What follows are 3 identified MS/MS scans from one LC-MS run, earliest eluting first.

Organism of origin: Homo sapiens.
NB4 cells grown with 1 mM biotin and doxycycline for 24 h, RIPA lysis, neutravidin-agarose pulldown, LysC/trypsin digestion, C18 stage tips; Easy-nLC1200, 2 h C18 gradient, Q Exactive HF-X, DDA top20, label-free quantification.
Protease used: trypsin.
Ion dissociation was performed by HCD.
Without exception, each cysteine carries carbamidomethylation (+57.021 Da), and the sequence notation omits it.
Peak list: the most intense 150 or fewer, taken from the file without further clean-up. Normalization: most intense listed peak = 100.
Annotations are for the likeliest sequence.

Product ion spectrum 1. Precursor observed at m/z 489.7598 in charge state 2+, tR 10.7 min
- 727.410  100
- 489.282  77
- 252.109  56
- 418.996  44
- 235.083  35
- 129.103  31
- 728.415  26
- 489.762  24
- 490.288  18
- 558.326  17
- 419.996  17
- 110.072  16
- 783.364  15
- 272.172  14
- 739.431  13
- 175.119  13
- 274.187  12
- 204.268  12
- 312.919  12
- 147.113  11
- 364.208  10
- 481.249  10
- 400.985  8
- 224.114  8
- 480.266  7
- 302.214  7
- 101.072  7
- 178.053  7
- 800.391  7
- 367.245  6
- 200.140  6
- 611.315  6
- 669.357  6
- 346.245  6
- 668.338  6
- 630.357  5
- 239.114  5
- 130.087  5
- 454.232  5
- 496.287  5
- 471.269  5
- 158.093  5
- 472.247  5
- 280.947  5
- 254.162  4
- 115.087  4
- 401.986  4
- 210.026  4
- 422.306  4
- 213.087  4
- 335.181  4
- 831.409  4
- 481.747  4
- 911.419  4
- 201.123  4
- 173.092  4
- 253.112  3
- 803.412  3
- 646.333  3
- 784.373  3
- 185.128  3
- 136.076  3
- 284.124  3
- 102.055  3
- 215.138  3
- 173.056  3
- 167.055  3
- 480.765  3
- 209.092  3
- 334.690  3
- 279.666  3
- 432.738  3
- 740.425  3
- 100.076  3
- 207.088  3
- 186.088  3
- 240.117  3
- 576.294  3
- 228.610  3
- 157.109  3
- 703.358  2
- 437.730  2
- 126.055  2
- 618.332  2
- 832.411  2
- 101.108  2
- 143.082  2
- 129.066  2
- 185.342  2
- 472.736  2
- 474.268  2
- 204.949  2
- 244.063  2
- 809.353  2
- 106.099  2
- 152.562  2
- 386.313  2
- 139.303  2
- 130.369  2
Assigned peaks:
- 175.119: y1 +R
- 274.187: y2 +V
- 474.268: y4 +AE
- 630.357: y6 +GV
- 727.410: y7 +P
- 364.208: y7 2+
- 432.738: y8 2+ +H
- 252.109: b2 +NH
- 576.294: b6
- 157.109: y1-H2O
- 158.093: y1-NH3
- 235.083: b2-NH3
- 224.114: a2
- 481.249: prec-NH3 2+
- 489.762: prec 2+
- 454.232: internal PGVAE
- 102.055: E immonium
- 110.072: H immonium
- 253.112: b2 M+1
- 481.747: prec-NH3 2+ M+1
- 728.415: y7 M+1
Proposed peptides:
1. NHPGVAEVR: 0.99
Modifications: none
Calculated monoisotopic mass: 977.5043 Da
Matched intensity: 39%
Cleavages seen: 7 of 8
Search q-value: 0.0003
Protein match: Zinc finger and BTB domain-containing protein 34 (ZBTB34, Q8NCN2)
Taxon: Homo sapiens
Neutral mass: 977.505 Da

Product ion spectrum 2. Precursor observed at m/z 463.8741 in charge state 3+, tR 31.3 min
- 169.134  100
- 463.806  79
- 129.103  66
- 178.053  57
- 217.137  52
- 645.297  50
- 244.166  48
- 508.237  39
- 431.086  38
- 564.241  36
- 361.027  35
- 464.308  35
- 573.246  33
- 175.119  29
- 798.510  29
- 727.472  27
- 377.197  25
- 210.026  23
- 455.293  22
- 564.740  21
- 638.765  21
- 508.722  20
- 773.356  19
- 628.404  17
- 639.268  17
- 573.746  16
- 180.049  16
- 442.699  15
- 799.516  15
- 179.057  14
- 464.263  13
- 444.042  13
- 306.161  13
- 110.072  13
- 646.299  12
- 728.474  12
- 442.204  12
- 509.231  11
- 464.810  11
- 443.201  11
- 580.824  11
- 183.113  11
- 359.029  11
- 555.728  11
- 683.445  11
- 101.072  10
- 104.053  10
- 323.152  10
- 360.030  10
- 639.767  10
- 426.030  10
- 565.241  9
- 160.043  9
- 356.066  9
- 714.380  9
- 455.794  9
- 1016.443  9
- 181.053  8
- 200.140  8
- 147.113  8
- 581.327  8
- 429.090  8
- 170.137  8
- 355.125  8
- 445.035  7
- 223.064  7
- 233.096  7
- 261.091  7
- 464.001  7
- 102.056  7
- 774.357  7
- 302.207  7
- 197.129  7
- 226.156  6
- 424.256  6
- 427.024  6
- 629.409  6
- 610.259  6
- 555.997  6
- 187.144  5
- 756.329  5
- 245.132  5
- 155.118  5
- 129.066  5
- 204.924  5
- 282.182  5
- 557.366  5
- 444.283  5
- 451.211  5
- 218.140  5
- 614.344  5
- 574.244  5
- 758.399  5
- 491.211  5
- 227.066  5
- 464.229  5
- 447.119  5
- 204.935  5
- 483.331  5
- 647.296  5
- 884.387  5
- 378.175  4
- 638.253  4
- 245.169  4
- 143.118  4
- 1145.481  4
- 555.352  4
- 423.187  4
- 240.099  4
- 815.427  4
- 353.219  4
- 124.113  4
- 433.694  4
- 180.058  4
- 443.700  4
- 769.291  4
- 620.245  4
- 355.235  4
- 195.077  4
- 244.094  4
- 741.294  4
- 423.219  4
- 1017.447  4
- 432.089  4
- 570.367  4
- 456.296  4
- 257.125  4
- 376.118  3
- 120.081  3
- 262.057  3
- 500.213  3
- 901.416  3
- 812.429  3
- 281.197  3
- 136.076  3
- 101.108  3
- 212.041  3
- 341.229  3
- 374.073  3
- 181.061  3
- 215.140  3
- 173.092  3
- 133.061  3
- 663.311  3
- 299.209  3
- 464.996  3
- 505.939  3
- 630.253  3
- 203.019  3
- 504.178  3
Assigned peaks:
- 175.119: y1 +R
- 306.161: y2 +M
- 377.197: y3 +A
- 508.237: y4 +M
- 645.297: y5 +H
- 323.152: y5 2+
- 773.356: y6 +Q
- 901.416: y7 +Q
- 451.211: y7 2+
- 1016.443: y8 +D
- 508.722: y8 2+
- 1145.481: y9 +E
- 573.246: y9 2+
- 638.765: y10 2+ +M
- 245.132: b2 +LM
- 491.211: y4-NH3
- 756.329: y6-NH3
- 884.387: y7-NH3
- 442.699: y7-NH3 2+
- 500.213: y8-NH3 2+
- 564.241: y9-H2O 2+
- 630.253: y10-NH3 2+
- 217.137: a2
- 376.118: internal MED
- 504.178: internal MEDQ
- 101.072: Q immonium
- 102.056: E immonium
- 104.053: M immonium
- 110.072: H immonium
- 218.140: a2 M+1
- 443.201: y7-NH3 2+ M+1
- 443.700: y7-NH3 2+ M+2
- 564.740: y9-H2O 2+ M+1
- 565.241: y9-H2O 2+ M+2
- 573.746: y9 2+ M+1
- 574.244: y9 2+ M+2
- 639.268: y10 2+ M+1
- 639.767: y10 2+ M+2
- 646.299: y5 M+1
- 774.357: y6 M+1
- 1017.447: y8 M+1
Proposed peptides:
1. LMEDQQHMAMR: 0.99
Modifications: none
Calculated monoisotopic mass: 1388.5999 Da
Matched intensity: 33%
Cleavages seen: 10 of 10
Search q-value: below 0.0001
Protein match: MHC class II regulatory factor RFX1 (RFX1, P22670)
Taxon: Homo sapiens
Neutral mass: 1388.600 Da
Likely co-fragmented peptide: KAVAISLPK/2 at m/z 463.81, with y1 147.113, b2 200.140, y2 244.166, b3 299.209, y4 444.283, b5 483.331, y5 557.366, y6 628.404, b7 683.445, y7 727.472, y8 798.510

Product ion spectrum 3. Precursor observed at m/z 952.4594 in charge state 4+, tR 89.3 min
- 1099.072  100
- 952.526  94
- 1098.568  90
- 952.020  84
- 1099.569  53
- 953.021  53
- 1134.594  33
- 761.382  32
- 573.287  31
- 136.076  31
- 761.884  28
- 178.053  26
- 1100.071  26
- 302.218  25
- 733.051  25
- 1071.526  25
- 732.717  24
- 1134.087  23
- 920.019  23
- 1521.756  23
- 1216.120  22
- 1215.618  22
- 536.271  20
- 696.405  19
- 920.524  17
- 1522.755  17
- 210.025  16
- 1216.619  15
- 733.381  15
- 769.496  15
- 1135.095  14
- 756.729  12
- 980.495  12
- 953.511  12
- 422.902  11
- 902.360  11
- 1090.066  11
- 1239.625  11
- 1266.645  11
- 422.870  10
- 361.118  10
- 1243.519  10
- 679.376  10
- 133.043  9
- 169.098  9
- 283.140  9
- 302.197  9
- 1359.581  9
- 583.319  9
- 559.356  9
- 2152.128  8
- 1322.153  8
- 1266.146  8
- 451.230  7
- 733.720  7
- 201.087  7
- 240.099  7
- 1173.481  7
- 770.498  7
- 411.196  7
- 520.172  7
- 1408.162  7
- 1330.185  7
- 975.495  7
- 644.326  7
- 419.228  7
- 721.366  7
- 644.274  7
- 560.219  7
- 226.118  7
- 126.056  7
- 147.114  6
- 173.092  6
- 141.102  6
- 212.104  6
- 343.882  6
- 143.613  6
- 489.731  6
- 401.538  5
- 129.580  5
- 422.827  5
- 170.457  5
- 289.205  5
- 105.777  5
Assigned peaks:
- 147.114: y1 +K
- 559.356: y5
- 769.496: y7 +PI
- 1098.568: y20 2+
- 732.717: y20 3+
- 1134.087: y21 2+ +A
- 1215.618: y22 2+ +Y
- 1266.146: y23 2+ +T
- 1330.185: y24 2+ +Q
- 201.087: b2 +AE
- 361.118: b3 +C
- 1090.066: y20-NH3 2+
- 902.360: b8-H2O
- 1359.581: b12-H2O
- 173.092: a2
- 520.172: internal ECTE
- 644.274: internal PAECVS
- 133.043: C(cam) immonium
- 136.076: Y immonium
- 733.051: y20 3+ M+1
- 733.381: y20 3+ M+2
- 733.720: y20 3+ M+3
- 770.498: y7 M+1
- 1099.072: y20 2+ M+1
- 1099.569: y20 2+ M+2
- 1100.071: y20 2+ M+3
- 1134.594: y21 2+ M+1
- 1135.095: y21 2+ M+2
- 1216.120: y22 2+ M+1
- 1216.619: y22 2+ M+2
- 1266.645: y23 2+ M+1
Proposed peptides:
1. AECTEESIVEQTYAPAECVSQAIDINEPIGNLKK: 0.90
Modifications: only the fixed ones
Calculated monoisotopic mass: 3805.8026 Da
Matched intensity: 44%
Cleavages seen: 10 of 33
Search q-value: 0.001
Protein match: GA-binding protein alpha chain (GABPA, Q06546)
Taxon: Homo sapiens
Neutral mass: 3805.808 Da